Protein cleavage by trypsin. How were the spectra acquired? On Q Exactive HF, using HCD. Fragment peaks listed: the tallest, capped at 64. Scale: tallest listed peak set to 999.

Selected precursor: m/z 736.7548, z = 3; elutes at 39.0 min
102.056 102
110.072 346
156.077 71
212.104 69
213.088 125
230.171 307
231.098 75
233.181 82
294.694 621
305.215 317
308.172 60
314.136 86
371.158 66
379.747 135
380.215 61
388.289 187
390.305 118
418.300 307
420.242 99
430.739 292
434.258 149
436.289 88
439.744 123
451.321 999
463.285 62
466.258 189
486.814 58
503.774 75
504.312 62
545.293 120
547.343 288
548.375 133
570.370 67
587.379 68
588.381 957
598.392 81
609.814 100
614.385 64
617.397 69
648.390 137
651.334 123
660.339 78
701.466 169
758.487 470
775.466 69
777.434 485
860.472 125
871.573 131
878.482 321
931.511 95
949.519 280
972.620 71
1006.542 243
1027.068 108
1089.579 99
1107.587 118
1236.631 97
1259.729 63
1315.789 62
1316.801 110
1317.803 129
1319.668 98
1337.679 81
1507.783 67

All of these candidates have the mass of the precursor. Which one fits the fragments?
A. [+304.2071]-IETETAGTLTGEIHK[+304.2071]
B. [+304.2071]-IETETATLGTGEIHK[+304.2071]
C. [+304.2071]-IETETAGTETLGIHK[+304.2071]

The answer is C, [+304.2071]-IETETAGTETLGIHK[+304.2071]. Matched b and y fragment ions: 14 for A, 12 for B and 22 for C.

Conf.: confident, 99%
Ions assigned:
* 102.056 = imm(E)
* 110.072 = imm(H)
* 213.088 = internal ET-18
* 231.098 = internal ET
* 294.694 = y2^2
* 305.215 = intact tag
* 308.172 = internal GIH
* 379.747 = y4^2
* 390.305 = a1
* 418.300 = b1
* 436.289 = y5^2
* 451.321 = y1
* 486.814 = y6^2
* 547.343 = b2
* 570.370 = y2-18
* 588.381 = y2
* 648.390 = b3
* 701.466 = y3
* 758.487 = y4
* 777.434 = b4
* 860.472 = b5-18
* 871.573 = y5
* 878.482 = b5
* 931.511 = b6-18
* 949.519 = b6
* 972.620 = y6
* 1006.542 = b7
* 1089.579 = b8-18
* 1107.587 = b8
* 1236.631 = b9
* 1259.729 = y9
* 1319.668 = b10-18
* 1337.679 = b10
* 1507.783 = b12